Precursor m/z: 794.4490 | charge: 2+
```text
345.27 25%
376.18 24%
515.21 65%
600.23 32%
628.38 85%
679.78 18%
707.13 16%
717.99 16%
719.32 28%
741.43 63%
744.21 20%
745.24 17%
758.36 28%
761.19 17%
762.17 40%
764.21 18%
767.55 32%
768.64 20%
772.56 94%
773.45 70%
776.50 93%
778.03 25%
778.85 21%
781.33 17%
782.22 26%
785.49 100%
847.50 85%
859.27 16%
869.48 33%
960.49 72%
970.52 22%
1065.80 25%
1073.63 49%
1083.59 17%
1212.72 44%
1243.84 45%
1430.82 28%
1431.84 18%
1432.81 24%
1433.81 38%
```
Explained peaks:
785.49 p-H2O²⁺
847.50 y8
628.38 b3
960.49 y9
515.21 b2
741.43 b4
1073.63 y10
1243.84 y11
1212.72 b9
869.48 b6
719.32 y6
345.27 b1
376.18 y3
970.52 b7
1083.59 b8
781.33 b5-NH3
Assignment: [TMT6plex]-DK[Acetyl]ILGATIENSR
Match probability: 0.99
Lower-ranked matches: none
Chemical formula: C65[13C]4H119N18[15N]O23
Share of listed intensity explained: 51%
Backbone bonds with an ion: 8 of 11
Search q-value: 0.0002
Observed mass: 1586.883 Da
Order not shown by the fragments: G5-A6, N10-R12

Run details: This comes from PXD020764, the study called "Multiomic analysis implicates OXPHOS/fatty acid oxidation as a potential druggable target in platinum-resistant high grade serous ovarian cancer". Sample: Homo sapiens. Paired high grade serous ovarian cancer cell lines taken from three patients before and after acquiring platinum resistance were treated with carboplatin (8 and 24 hours) or vehicle, in biological triplicate, and profiled by multiomics to find pathways linked to resistance. These runs are the acetylome of the cell lines, multiplexed as six TMT-10plex groups, each with a pooled bridge channel. Recorded for this sample: material: cells; health: high grade serous ovarian cancer; extract: acetyl-lysine peptide enrichment (acetylome); multiplexed conditions: cell line pairs (platinum-sensitive and resistant), carboplatin 8 h, 24 h or vehicle, plus bridge channel. Digest: trypsin. For these measurements the instrument was Orbitrap Fusion and fragmentation was done by CID. The fragment scans are low resolution (about ±0.5 m/z).